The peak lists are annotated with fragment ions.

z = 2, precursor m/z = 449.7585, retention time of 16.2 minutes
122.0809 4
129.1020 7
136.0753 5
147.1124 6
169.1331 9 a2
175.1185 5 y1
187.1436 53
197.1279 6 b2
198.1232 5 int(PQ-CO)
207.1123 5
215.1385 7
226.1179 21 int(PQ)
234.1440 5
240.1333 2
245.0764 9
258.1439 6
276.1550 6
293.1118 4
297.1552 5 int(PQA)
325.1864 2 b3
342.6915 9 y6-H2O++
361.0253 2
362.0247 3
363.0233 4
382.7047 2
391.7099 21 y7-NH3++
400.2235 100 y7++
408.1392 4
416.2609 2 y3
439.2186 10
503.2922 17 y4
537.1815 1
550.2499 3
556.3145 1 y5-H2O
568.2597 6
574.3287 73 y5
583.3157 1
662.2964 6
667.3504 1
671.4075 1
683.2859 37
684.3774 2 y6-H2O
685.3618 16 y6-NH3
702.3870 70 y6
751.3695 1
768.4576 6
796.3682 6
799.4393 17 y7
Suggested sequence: VPQASQLR (very strong)
Modified residues: none
Intensity explained: 64%
Taxon: Spironucleus salmonicida
Observed mass: 897.502 Da

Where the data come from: organism=Spironucleus salmonicida. The sample: extract: native anti-HA co-immunoprecipitation eluate. For digestion, trypsin was used. The instrument used was Orbitrap Fusion Lumos.